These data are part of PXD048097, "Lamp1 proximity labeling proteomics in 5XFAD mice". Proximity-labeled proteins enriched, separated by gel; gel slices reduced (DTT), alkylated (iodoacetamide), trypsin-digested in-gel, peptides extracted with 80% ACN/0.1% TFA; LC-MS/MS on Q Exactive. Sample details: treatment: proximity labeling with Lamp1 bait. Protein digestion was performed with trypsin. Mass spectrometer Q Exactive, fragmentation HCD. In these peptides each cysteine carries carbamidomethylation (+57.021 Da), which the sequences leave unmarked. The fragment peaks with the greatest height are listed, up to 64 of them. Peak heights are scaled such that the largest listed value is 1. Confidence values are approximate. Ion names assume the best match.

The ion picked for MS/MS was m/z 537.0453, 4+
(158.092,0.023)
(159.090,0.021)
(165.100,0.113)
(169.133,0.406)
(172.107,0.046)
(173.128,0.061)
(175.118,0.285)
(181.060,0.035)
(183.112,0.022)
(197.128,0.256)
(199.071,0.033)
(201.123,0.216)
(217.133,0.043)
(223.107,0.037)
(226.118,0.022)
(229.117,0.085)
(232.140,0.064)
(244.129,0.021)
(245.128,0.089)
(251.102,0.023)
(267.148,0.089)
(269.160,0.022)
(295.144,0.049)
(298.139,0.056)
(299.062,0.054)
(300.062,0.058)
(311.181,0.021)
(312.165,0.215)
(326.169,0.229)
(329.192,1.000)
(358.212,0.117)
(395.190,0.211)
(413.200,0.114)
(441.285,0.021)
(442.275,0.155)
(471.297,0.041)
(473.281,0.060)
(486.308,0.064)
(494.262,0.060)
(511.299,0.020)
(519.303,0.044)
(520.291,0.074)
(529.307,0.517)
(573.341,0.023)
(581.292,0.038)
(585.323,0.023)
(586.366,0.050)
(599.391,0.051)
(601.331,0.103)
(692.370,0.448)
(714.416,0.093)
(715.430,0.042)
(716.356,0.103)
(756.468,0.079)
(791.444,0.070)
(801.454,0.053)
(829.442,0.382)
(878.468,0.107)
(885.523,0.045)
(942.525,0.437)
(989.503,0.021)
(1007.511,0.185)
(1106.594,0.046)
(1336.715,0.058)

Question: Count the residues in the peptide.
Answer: Its length is 19 residues.

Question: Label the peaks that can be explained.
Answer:
mz,ion
175.118,y(1)
232.140,y(2)
329.192,y(3)
165.100,y(3)++
442.275,y(4)
529.307,y(5)
692.370,y(6)
791.444,y(7)
878.468,y(8)
1007.511,y(9)
229.117,b(2)
716.356,b(6)
829.442,b(7)
942.525,b(8)
520.291,b(9)++
158.092,y(1)-NH3
311.181,y(3)-H2O
312.165,y(3)-NH3
511.299,y(5)-H2O
989.503,y(9)-H2O
1336.715,b(12)-H2O
201.123,a(2)
169.133,internal-PV-CO
197.128,internal-PV
217.133,internal-PF-CO
223.107,internal-YS-CO
244.129,internal-DK
245.128,internal-PF
251.102,internal-YS
326.169,internal-PVE
358.212,internal-PFL
413.200,internal-PVES
471.297,internal-PFLL
486.308,internal-KPFL

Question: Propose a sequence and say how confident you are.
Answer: DLDKPFLLPVESVYSIPGR
Estimated confidence: 99%

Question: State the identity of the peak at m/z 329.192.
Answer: For m/z 329.192, the assignment is y(3): the last 3 residues (PGR), charge 1+.

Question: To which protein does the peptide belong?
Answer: Elongation factor Tu, mitochondrial (Tufm, Q8BFR5), residues 253 to 271.

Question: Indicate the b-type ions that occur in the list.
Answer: b2, b6, b7, b8 and b9.

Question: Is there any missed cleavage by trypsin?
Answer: None were missed.